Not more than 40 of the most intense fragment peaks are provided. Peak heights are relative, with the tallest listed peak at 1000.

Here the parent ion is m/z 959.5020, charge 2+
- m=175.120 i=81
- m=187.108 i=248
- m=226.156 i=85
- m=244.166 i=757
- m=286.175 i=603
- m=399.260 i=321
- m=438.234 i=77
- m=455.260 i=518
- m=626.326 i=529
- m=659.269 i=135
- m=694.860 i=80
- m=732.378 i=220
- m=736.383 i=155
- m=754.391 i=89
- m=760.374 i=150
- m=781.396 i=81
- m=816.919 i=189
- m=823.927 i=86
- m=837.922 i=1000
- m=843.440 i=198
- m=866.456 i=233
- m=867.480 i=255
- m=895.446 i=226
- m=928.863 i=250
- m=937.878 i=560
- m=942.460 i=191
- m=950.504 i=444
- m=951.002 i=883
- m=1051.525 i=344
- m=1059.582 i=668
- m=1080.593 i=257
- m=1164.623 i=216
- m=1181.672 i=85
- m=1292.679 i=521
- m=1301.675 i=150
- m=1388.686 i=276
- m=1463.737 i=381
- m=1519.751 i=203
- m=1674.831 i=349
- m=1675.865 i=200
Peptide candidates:
1) SVVLMSHLGRPDGNPNPK, firm, 99%
Error: +0.2 ppm
Cleavages seen: 11 of 17
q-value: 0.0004
Protein's organism: Psylliodes chrysocephalus
Precursor neutral mass: 1916.989 Da
Residues the ladder does not order: S1-V2, G9-R10, P11-D12, G13-N14, P15-N16, P17-K18
What each peak is: b16++ (837.922), precursor-NH3++ (951.002), y2 (244.166), b3 (286.175), y6 (626.326), b12 (1292.679), y4 (455.260), precursor-H2O++ (950.504), b14 (1463.737), b16 (1674.831), y10 (1051.525), b4 (399.260), y13 (1388.686), b10 (1080.593), b8 (867.480), b2 (187.108), y16++ (866.456), b14++ (732.378), y11 (1164.623), y14 (1519.751), y15++ (816.919), b7-H2O (736.383), y12 (1301.675), y14++ (760.374), b7 (754.391), y2-H2O (226.156), y13++ (694.860), y4-NH3 (438.234)

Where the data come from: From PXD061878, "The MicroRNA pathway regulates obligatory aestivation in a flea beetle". Organism of origin: Psylliodes chrysocephalus. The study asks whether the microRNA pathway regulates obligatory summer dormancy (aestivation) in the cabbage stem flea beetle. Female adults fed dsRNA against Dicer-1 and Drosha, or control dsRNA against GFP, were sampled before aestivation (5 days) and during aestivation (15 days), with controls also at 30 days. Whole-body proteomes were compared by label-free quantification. Experimental condition: material: whole body, adult females (pool of 4). The protease here was trypsin. Spectra from Q Exactive, fragmentation method HCD.